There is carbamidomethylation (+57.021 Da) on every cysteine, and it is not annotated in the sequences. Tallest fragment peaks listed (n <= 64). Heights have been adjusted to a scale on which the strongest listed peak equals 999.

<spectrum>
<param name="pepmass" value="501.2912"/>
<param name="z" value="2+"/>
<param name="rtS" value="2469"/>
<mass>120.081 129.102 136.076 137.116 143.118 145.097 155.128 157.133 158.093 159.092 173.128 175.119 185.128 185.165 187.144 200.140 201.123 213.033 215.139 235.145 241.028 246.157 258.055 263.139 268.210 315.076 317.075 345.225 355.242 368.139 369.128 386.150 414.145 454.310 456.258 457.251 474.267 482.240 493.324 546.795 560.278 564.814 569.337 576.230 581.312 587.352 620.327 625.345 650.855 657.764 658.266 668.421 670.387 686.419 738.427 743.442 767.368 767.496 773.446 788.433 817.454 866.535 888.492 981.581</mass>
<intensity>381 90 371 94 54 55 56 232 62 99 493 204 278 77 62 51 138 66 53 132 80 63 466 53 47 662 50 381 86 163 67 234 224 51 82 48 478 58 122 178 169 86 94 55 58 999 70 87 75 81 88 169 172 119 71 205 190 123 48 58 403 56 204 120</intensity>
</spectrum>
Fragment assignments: 155.128 [y1]; 268.210 [y2]; 355.242 [y3]; 454.310 [y4]; 569.337 [y5]; 670.387 [y6]; 817.454 [y7]; 888.492 [y8]; 185.128 [b2]; 137.116 [y1-18]; 157.133 [a2]; 120.081 [immonium F]
Match: LAFTDVSIK[+8.0142], probability 99%
Mods: a heavy SILAC label on K9; Monoisotopic mass: 1000.5684 Da; Mass error: -0.6 ppm; Matched intensity: 20%; Protein match: Interferon-induced GTP-binding protein Mx1 (MX1, P20591); Position in protein: 482-490

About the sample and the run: This sample is of Homo sapiens origin. Recorded for this sample: strain: PC-3; material: cells; extract: streptavidin pull-down of APEX-biotinylated proteins; silac mix: light empty-vector APEX control and heavy APEX-G3BP1. The peptides result from digestion with trypsin. Precursors were fragmented using HCD; instrument: Orbitrap Fusion Lumos.